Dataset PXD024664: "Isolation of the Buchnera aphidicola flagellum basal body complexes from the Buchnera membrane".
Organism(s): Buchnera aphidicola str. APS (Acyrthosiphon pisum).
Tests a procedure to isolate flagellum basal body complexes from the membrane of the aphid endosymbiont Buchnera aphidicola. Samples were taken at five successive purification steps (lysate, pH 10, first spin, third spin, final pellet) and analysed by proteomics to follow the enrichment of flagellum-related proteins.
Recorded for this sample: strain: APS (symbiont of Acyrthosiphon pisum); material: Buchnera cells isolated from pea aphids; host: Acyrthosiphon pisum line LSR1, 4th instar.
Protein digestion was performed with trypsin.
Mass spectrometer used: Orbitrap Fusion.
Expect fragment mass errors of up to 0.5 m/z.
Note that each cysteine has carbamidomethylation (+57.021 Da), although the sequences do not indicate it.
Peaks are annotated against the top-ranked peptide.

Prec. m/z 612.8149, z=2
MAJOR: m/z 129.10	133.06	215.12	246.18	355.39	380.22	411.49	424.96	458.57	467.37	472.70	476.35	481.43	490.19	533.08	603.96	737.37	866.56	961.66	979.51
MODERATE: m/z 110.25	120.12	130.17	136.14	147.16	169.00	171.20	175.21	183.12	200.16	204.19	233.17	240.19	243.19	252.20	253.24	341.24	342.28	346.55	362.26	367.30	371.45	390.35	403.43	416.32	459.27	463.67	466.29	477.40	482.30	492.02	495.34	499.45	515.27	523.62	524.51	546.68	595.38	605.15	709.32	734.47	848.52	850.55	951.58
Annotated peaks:
y1: 133.06
y2: 246.18
y8(2+): 492.02
b2: 243.19
b3: 380.22
b4: 495.34
b7: 866.56
b8: 979.51
y3-H2O: 341.24
b3-H2O: 362.26
a2: 215.12
a5: 595.38
precursor-H2O(2+): 603.96
What it could be:
* EIHDKENIIN: near certain, 99%
Modifications: none | Formula: C52H85N15O19 | Backbone bonds with an ion: 6 of 9 | Order taken from the database: E1-I2, K5-N7